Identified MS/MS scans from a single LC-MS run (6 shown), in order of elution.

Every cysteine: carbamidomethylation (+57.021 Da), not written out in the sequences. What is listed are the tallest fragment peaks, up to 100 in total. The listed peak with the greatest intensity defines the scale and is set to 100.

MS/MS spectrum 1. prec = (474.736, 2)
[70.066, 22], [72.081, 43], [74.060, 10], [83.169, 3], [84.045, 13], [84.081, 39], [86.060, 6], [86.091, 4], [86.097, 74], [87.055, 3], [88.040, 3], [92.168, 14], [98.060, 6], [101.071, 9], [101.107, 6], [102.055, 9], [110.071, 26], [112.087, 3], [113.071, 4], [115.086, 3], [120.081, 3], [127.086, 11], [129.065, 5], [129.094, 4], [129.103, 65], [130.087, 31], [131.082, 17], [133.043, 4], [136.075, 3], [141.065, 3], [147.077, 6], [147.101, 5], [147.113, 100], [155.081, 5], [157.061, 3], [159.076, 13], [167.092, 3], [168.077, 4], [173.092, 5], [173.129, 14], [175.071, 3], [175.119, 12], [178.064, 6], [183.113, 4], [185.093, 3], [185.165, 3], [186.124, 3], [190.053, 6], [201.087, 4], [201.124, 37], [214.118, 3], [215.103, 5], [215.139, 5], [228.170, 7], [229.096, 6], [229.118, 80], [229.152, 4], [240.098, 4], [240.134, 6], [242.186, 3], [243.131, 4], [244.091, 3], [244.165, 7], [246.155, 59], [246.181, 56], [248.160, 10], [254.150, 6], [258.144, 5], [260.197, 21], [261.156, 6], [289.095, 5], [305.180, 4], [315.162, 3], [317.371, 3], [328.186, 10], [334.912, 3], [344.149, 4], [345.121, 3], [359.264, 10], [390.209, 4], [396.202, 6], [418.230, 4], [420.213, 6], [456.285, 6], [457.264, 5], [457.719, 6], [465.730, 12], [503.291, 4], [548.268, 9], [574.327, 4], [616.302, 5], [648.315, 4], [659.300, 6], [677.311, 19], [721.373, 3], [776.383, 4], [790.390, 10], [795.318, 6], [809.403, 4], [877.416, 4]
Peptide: ASLEQDSAK
Confidence: 99%
Next best: none in contention
Share of listed intensity explained: 43%; Protein: Early endosome antigen 1 (Eea1, Q8BL66)
Fragment assignments: y1 147.113 | imm(L/I) 86.097 | y1-18 129.103 | imm(K-17) 84.081 | y2-17 201.124 | y1-17 130.087 | y6 677.311 | a2 131.082 | b2 159.076 | imm(E-18) 84.045 | precursor-18^2+ 465.730 | y7 790.390 | y5 548.268 | imm(E) 102.055 | imm(Q) 101.071 | a3 244.165 | b3-18 254.150 | y4 420.213 | imm(K) 101.107 | y6-18 659.300 | y8 877.416 | y3 305.180 | imm(D) 88.040 | b2-18 141.065

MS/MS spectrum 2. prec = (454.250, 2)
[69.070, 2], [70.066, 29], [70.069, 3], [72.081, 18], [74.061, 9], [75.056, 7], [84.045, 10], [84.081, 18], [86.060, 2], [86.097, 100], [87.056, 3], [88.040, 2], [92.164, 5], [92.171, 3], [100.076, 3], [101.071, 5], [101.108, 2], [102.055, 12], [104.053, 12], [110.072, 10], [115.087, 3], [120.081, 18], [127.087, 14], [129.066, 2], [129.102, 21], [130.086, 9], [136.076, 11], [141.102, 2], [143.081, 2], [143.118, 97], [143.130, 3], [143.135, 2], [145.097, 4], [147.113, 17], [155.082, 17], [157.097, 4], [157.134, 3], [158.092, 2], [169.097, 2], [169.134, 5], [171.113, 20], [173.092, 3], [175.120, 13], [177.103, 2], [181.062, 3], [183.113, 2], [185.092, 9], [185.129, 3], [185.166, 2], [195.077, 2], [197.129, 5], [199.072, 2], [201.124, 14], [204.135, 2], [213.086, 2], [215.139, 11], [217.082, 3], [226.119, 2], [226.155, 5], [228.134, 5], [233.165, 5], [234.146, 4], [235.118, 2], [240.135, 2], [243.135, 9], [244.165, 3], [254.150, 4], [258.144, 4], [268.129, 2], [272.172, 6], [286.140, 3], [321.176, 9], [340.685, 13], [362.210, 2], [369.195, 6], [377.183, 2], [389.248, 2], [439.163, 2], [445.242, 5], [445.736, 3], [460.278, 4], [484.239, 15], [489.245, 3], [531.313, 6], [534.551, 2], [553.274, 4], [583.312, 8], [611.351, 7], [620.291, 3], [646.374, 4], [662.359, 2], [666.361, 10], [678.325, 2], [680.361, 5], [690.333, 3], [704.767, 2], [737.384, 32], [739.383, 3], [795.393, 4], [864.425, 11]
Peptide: GIGPVYSSK
Confidence: 99%
Next best: none in contention
Share of listed intensity explained: 60%; Protein: Adenylosuccinate synthetase isozyme 2 (Adss2, P46664)
Fragment assignments: imm(L/I) 86.097 | a2 143.118 | y7 737.384 | imm(P) 70.066 | y1-18 129.102 | b2 171.113 | imm(V) 72.081 | imm(K-17) 84.081 | y1 147.113 | internal-GP 155.082 | y4 484.239 | internal-GP-28 127.087 | y6^2+ 340.685 | imm(Y) 136.076 | y3 321.176 | y1-17 130.086 | y5 583.312 | y7^2+ 369.195 | precursor-18^2+ 445.242 | b3 228.134 | internal-PV 197.129 | internal-PV-28 169.134 | y6 680.361 | internal-GPV 254.150 | y2 234.146 | precursor-17^2+ 445.736 | y6-18 662.359 | imm(K) 101.108

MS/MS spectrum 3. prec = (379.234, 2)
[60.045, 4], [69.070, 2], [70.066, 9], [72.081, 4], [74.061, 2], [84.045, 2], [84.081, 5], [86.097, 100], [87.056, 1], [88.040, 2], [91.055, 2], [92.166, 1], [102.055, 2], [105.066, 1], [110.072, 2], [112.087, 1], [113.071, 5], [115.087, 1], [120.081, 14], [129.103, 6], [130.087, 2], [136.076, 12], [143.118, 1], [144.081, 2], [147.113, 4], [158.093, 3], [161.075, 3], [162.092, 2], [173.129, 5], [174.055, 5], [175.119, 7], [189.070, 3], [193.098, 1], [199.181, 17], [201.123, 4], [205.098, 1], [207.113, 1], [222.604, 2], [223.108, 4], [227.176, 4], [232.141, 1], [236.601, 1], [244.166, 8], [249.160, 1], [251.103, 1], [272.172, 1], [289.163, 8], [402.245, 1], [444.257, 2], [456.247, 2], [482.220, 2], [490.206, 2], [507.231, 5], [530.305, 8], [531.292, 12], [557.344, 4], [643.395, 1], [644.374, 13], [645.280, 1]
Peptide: ISLATPR
Confidence: 98%
Next best: none in contention
Share of listed intensity explained: 48%
Fragment assignments: imm(L/I) 86.097 | y6 644.374 | imm(P) 70.066 | y1 175.119 | a2 173.129 | b2 201.123 | y5 557.344 | imm(S) 60.045 | y1-17 158.093 | y4 444.257 | imm(T) 74.061 | imm(R-17) 112.087 | y2 272.172

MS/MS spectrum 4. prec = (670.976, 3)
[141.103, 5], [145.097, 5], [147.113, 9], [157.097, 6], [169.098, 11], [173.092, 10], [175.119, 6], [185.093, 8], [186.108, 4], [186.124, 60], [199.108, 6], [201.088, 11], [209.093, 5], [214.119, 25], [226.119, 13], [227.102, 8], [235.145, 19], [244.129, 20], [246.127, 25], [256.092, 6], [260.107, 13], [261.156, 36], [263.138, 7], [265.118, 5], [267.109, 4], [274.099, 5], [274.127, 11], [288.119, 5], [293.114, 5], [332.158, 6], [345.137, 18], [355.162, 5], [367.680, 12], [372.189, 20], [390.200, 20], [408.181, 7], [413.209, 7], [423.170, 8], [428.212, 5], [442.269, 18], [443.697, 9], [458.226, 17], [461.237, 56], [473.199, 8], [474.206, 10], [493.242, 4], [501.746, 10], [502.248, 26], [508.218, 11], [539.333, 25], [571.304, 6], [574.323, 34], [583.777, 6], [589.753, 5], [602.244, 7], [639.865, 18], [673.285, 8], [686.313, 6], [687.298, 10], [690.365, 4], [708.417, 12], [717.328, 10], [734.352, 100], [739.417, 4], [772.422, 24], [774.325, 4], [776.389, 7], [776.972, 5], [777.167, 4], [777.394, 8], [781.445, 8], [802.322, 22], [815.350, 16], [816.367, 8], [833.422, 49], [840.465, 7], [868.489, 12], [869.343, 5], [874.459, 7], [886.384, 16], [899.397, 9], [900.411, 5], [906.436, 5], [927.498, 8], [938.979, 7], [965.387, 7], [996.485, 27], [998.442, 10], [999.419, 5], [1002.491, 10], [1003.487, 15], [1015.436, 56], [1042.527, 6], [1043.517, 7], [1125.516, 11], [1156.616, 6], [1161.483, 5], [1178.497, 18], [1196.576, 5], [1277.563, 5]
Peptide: NVDKNDEAEYVCIAENK
Confidence: 99%
Next best: none in contention
Share of listed intensity explained: 58%; Protein: Neural cell adhesion molecule 1 (Ncam1, P13595)
Fragment assignments: y6 734.352 | a2 186.124 | b9 1015.436 | y4 461.237 | y7 833.422 | y2 261.156 | y5 574.323 | y8 996.485 | b2 214.119 | y2-17 244.129 | y3 390.200 | y3-18 372.189 | internal-YV-28 235.145 | b10 1178.497 | b7 815.350 | b8 886.384 | internal-VC 260.107 | y6^2+ 367.680 | y9 1125.516 | internal-EA 201.088 | b9^2+ 508.218 | y6-17 717.328 | internal-CIAE 474.206 | internal-EA-28 173.092 | y15^2+ 899.397 | y1 147.113 | b8^2+ 443.697 | internal-YVC 423.170 | internal-DKND 473.199 | b7^2+ 408.181 | internal-YV 263.138 | b6 686.313 | b11 1277.563 | y10 1196.576 | internal-IAEN 428.212 | b10-17 1161.483 | internal-EY-28 265.118 | b10^2+ 589.753 | internal-EY 293.114

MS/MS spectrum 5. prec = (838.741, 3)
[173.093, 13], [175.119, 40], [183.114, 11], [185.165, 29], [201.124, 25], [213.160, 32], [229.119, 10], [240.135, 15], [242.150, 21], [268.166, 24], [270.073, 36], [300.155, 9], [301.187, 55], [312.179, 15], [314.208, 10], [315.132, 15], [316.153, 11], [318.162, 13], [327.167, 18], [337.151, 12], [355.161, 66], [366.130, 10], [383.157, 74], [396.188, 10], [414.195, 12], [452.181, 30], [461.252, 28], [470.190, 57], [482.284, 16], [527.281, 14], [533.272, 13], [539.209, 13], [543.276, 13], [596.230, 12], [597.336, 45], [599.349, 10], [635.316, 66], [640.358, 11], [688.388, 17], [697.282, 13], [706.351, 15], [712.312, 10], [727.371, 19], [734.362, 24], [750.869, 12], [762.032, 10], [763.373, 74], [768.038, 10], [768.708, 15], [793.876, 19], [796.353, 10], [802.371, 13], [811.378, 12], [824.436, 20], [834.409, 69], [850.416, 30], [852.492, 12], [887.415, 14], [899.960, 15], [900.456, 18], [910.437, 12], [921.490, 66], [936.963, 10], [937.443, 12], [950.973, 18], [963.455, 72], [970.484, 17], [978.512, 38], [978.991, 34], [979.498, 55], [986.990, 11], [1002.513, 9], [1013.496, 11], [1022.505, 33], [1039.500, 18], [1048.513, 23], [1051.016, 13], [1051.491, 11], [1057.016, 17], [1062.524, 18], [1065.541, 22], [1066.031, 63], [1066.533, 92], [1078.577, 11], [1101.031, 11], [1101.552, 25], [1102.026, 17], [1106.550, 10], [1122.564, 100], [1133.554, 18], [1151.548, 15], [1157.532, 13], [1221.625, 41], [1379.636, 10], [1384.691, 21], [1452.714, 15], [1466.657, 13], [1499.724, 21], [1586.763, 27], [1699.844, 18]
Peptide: ATLQEVVGLHSDMAVEAGAPYAER
Confidence: 90%
Next best: none in contention
Share of listed intensity explained: 22%; Protein: Immunoglobulin superfamily member 8 (Igsf8, A0A0R4J117)
Fragment assignments: y7 763.373 | y9 963.455 | y8 834.409 | y5 635.316 | y1 175.119 | b3-18 268.166 | y11 1133.554 | y10 1062.524 | b14 1452.714 | y6 706.351 | y17^2+ 887.415 | y15^2+ 802.371 | y5^2+ 318.162 | b2 173.093 | y20^2+ 1051.016 | b5 543.276 | y14 1466.657 | y13 1379.636 | y18^2+ 936.963 | internal-AVE 300.155

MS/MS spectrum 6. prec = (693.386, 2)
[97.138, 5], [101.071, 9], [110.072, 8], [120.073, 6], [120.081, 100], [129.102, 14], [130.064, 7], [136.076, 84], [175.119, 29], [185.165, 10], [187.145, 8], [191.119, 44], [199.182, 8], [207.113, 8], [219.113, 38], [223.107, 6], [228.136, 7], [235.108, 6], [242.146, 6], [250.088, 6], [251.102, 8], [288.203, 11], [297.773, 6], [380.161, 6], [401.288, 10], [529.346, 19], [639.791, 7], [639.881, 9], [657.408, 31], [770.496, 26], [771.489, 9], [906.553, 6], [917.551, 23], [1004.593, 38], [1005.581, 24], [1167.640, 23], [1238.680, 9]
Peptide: FAYSFLQQLIR
Confidence: 99%
Next best: none in contention
Share of listed intensity explained: 78%; Protein: Ryanodine receptor 2 (Ryr2, E9Q401)
Fragment assignments: imm(F) 120.081 | imm(Y) 136.076 | a2 191.119 | b2 219.113 | y8 1004.593 | y5 657.408 | y1 175.119 | y6 770.496 | y7 917.551 | y9 1167.640 | y4 529.346 | y2 288.203 | y3 401.288 | imm(Q) 101.071 | y10 1238.680 | internal-YS 251.102 | internal-AY-28 207.113 | internal-YS-28 223.107 | internal-AY 235.108

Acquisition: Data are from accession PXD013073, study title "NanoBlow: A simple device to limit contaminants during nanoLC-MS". This one is from Mus musculus. Recorded for this sample: material: brain tryptic digest; dose: 100 ng peptide injected. The peptides come from proteins digested with trypsin. Run on Q Exactive, fragmented with HCD.